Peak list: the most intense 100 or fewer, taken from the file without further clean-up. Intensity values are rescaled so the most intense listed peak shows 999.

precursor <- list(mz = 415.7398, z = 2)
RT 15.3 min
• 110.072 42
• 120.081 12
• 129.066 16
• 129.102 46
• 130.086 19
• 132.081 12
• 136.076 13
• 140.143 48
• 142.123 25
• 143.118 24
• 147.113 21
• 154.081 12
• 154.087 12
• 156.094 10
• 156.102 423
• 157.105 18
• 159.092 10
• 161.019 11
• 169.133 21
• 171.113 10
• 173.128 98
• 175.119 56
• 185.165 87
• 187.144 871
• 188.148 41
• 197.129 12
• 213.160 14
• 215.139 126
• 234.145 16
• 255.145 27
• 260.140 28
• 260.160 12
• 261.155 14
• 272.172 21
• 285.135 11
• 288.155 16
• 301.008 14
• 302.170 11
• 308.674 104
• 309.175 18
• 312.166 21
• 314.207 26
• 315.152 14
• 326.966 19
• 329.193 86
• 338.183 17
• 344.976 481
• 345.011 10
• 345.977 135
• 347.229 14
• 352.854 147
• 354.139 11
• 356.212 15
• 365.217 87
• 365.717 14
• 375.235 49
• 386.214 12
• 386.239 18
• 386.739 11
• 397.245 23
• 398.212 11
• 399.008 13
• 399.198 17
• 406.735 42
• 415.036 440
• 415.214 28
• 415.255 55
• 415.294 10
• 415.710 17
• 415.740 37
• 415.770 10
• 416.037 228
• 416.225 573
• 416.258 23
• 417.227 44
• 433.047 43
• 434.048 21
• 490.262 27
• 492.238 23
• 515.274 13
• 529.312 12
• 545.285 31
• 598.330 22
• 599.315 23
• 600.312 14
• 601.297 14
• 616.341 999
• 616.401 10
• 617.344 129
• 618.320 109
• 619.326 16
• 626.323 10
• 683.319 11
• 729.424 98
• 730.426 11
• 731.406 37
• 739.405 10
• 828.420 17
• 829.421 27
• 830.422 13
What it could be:
  TLK(lac)SGPR | 0.90
Mods: lactylation on K3; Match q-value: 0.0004; Measured neutral mass: 829.465 Da
Ion assignments: y5 (616.34), a2 (187.14), y5 iso1 (617.34), b2 (215.14), y5^2 (308.67), y6 (729.42), y6^2 (365.22), y3 (329.19), y1 (175.12), p-H2O^2 (406.74), a2 iso1 (188.15), p^2 (415.74), y2-NH3 (255.15), LK(lac) internal (314.21), y5-NH3 (599.32), b3-H2O (397.25), y5-H2O (598.33), y2 (272.17), y3-NH3 (312.17), y5^2 iso1 (309.18), y4-NH3 (399.20), K(lac)S internal (288.16), y6-H2O^2 (356.21), y6^2 iso1 (365.72), b2-H2O (197.13), K(lac)S-CO internal (260.16), y4-H2O (398.21), y6 iso1 (730.43)

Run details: Organism(s): Frankliniella sp. BIOUG14947-G11. Peptides were generated by digestion with trypsin. Setup: Q Exactive HF, HCD.